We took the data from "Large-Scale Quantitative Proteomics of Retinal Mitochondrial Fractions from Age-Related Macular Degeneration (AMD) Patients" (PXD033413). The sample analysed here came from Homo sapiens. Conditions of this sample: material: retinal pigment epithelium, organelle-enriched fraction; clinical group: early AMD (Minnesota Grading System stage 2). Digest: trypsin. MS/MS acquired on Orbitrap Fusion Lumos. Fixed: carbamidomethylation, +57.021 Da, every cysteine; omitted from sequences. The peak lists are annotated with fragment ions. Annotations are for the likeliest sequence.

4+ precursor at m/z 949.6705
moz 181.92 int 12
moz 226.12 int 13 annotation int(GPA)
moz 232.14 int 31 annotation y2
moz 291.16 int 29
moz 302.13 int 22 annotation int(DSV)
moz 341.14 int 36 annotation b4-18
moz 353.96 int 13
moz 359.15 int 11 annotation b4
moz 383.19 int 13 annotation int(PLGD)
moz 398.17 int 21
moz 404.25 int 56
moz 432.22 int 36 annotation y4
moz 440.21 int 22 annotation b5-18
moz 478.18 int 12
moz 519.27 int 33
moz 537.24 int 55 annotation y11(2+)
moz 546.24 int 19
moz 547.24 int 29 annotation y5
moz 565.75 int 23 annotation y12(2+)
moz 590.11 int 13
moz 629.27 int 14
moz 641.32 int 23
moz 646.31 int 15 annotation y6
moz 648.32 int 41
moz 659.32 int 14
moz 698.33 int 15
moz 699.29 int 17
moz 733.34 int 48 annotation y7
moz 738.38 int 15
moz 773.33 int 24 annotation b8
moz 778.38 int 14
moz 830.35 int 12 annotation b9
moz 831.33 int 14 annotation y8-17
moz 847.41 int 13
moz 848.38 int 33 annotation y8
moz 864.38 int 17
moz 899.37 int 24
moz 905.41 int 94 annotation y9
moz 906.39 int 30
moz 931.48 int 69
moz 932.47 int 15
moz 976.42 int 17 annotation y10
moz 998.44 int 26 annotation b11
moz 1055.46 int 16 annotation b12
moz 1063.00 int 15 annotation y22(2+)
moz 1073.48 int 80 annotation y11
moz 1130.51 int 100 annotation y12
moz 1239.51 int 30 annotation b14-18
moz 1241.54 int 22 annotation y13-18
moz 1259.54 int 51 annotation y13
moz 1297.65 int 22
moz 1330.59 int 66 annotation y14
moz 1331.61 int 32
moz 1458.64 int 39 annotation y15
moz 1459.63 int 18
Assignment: VGDSVDAEGPAGDSVDAEGPLGDNIQAEGPAGDSVDAEGR
Match confidence: probable, 90%
Molecular formula: C153H239N45O68
Theoretical neutral mass: 3794.6627 Da
Share of listed intensity explained: 62%
Backbone bonds with an ion: 19 of 39
Taxon: Homo sapiens
Precursor neutral mass: 3794.653 Da
Order not shown by the fragments: V1-S4, V5-E8, P10-A11, D13-E18, G19-I25, A37-E38, G39-R40